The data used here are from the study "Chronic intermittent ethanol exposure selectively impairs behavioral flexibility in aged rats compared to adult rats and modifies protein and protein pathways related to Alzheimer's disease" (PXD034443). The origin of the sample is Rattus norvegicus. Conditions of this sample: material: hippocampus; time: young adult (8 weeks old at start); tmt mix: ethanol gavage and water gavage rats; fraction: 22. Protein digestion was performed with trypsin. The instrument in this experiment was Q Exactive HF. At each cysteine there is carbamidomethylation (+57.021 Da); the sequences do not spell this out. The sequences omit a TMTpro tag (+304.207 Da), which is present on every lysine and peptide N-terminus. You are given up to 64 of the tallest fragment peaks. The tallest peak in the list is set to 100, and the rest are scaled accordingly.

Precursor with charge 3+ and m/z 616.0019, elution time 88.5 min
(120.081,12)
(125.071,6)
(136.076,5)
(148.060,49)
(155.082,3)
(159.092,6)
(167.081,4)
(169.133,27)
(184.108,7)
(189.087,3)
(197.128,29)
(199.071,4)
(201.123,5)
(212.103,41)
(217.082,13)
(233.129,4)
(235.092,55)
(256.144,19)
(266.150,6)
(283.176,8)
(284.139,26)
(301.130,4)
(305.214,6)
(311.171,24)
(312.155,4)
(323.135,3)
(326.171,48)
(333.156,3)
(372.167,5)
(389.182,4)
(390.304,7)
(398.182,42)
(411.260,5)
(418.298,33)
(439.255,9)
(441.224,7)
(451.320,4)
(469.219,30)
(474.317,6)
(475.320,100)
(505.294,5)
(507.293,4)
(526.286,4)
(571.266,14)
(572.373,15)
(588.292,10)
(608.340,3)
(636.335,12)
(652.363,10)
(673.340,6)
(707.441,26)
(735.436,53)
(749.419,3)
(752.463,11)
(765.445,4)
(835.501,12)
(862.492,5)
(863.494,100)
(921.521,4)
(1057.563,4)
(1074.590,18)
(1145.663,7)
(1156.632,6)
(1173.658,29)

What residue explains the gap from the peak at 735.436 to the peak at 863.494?
A gap of 128.058 fits glutamine (Q), residue mass 128.059.

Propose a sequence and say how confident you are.
IGPYQPNVPVEISE
Probability correct: 0.99

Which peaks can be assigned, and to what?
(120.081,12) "unassigned"
(125.071,6) "unassigned"
(136.076,5) "imm(Y)"
(148.060,49) "y1"
(155.082,3) "internal-GP"
(159.092,6) "unassigned"
(167.081,4) "unassigned"
(169.133,27) "internal-VP-CO"
(184.108,7) "internal-PN-CO"
(189.087,3) "unassigned"
(197.128,29) "internal-VP"
(199.071,4) "unassigned"
(201.123,5) "internal-IS"
(212.103,41) "internal-PN"
(217.082,13) "y2-H2O"
(233.129,4) "unassigned"
(235.092,55) "y2"
(256.144,19) "unassigned"
(266.150,6) "unassigned"
(283.176,8) "unassigned"
(284.139,26) "unassigned"
(301.130,4) "unassigned"
(305.214,6) "whole tag"
(311.171,24) "internal-PNV"
(312.155,4) "unassigned"
(323.135,3) "unassigned"
(326.171,48) "internal-PVE"
(333.156,3) "unassigned"
(372.167,5) "unassigned"
(389.182,4) "internal-PYQ"
(390.304,7) "a1"
(398.182,42) "unassigned"
(411.260,5) "unassigned"
(418.298,33) "b1"
(439.255,9) "internal-PVEI"
(441.224,7) "unassigned"
(451.320,4) "unassigned"
(469.219,30) "unassigned"
(474.317,6) "unassigned"
(475.320,100) "b2"
(505.294,5) "unassigned"
(507.293,4) "internal-PNVPV"
(526.286,4) "internal-PVEIS"
(571.266,14) "unassigned"
(572.373,15) "b3"
(588.292,10) "unassigned"
(608.340,3) "unassigned"
(636.335,12) "internal-PNVPVE"
(652.363,10) "unassigned"
(673.340,6) "y6"
(707.441,26) "a4"
(735.436,53) "b4"
(749.419,3) "unassigned"
(752.463,11) "unassigned"
(765.445,4) "unassigned"
(835.501,12) "a5"
(862.492,5) "unassigned"
(863.494,100) "b5"
(921.521,4) "unassigned"
(1057.563,4) "b7-NH3"
(1074.590,18) "b7"
(1145.663,7) "a8"
(1156.632,6) "b8-NH3"
(1173.658,29) "b8"

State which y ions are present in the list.
y1, y2 and y6.